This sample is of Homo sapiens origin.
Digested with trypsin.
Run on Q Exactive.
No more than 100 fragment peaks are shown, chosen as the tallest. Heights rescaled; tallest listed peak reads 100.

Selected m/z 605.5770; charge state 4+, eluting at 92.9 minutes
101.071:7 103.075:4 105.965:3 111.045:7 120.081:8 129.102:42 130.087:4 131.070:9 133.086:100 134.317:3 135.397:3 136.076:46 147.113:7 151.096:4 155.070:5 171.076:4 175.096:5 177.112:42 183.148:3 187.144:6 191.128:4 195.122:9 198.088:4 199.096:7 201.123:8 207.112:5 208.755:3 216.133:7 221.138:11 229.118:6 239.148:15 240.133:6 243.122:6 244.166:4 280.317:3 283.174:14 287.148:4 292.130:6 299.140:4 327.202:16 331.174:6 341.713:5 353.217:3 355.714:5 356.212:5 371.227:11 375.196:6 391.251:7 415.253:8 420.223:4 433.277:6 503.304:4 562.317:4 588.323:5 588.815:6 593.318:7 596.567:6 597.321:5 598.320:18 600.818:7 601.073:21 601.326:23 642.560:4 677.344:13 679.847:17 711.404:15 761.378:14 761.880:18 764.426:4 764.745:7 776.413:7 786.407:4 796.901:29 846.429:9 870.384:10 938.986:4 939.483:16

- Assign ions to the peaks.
  147.113 y1 | 433.277 y4 | 562.317 y5 | 677.344 y6 | 776.413 y7 | 939.483 y8 | 598.320 y10(2+) | 679.847 y11(2+) | 761.378 y12(2+) | 796.901 y13(2+) | 846.429 y14(2+) | 764.426 y20(3+) | 129.102 y1-18 | 130.087 y1-17 | 198.088 b2-18 | 711.404 b7-17 | 355.714 b7-18(2+) | 101.071 a1 | 601.073 precursor-18(4+) | 601.326 precursor-17(4+) | 420.223 YQK internal | 136.076 immonium Y | 761.880 y12(2+) isotope

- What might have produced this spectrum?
  #1 QSISKALVAYYQKYVDEASKK | high

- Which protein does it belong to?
  Small ribosomal subunit protein uS9 (RPS16, P62249), residues 86 to 106.